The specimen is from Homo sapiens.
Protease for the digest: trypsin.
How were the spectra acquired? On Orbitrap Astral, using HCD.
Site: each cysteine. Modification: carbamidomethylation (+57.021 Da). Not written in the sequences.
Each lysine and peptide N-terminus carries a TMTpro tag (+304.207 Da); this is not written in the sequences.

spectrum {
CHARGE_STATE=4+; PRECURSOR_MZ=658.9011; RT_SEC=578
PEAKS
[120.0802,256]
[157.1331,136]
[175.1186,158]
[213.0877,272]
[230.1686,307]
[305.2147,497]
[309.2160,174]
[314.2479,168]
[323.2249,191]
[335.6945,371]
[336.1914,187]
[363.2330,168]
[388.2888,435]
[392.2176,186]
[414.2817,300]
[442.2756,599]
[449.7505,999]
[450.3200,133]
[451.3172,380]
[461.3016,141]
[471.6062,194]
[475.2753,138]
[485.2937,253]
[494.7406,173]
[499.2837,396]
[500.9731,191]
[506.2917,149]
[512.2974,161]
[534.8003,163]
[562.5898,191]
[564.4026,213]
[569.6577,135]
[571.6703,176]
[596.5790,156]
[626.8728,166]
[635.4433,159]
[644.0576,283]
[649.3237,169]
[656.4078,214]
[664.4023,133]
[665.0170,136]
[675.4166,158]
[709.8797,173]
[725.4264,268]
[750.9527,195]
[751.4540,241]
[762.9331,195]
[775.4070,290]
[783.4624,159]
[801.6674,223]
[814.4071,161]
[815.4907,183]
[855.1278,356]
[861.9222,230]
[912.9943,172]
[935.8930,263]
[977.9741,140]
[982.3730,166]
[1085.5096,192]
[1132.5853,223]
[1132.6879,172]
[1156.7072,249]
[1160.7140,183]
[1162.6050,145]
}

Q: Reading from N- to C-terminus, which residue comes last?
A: It is lysine (K).

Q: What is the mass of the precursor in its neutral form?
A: The value is 2631.575 Da, the product of (m/z − 1.00728) and 4.

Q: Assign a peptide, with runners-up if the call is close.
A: HVELDVAKPDLTAALK
Estimated confidence: confident

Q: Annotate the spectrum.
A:
y1 451.32
y2 564.40
y3 635.44
y8 1132.69
b1 442.28
b3^2 335.69
b4 783.46
b5^2 449.75
b6^2 499.28
b7^2 534.80
b8^2 750.95
b8^3 500.97
b10^3 571.67
a1 414.28
tag ion 305.21
b8^2+i 751.45

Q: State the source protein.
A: Glial fibrillary acidic protein (GFAP, P14136), residues 221 to 236.

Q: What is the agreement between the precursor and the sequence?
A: A theoretical m/z of 658.9018 puts the error at -1.1 ppm.

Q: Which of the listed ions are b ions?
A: b1, b3, b4, b5, b6, b7, b8 and b10.

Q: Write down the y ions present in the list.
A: y1, y2, y3 and y8.